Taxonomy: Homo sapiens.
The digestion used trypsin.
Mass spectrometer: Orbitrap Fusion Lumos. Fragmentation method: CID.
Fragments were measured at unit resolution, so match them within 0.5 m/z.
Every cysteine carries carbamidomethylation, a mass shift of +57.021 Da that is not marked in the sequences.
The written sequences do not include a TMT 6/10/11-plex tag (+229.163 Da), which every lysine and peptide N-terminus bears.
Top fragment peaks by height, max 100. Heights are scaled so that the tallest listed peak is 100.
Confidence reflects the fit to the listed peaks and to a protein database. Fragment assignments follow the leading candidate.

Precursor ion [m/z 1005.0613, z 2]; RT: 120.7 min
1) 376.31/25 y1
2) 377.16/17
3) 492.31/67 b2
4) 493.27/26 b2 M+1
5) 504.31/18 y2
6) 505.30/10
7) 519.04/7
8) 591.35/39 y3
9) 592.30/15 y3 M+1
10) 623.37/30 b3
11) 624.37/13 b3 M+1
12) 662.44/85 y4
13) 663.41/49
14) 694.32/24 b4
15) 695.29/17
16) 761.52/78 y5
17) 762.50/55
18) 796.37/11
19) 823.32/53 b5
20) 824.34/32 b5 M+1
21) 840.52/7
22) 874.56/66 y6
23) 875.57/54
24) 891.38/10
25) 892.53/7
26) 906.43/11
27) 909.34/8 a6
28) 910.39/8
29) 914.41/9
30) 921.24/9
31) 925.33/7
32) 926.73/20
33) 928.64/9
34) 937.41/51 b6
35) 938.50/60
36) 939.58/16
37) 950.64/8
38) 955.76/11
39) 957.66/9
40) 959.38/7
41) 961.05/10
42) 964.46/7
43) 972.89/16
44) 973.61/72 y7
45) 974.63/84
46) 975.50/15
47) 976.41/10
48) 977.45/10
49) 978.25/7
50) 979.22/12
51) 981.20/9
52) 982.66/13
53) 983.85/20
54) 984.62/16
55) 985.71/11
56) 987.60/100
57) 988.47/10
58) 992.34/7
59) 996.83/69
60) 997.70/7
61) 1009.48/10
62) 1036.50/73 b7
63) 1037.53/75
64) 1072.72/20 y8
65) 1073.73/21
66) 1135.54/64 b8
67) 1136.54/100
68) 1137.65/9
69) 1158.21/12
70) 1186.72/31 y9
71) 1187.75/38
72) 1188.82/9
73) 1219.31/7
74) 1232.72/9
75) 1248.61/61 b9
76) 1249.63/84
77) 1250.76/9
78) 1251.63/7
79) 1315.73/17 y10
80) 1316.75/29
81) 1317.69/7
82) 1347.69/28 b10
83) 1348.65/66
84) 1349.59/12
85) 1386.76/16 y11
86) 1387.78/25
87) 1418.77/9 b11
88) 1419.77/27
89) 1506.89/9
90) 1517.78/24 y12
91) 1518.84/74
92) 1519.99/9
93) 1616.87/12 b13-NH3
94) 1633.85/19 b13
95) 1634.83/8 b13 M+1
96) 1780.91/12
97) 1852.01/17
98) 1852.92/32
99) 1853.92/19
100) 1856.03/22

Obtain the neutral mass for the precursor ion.
2008.108 Da, which is the difference m/z − 1.00728 multiplied by 2.

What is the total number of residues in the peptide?
The peptide has 14 residues.

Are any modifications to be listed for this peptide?
Nope.

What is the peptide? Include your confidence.
FDMAENVVIVASQK
P(correct): 0.99
Next best: nothing close

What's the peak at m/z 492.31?
m/z 492.31 is identified as b2, representing the first 2 residues (FD), charge 1+.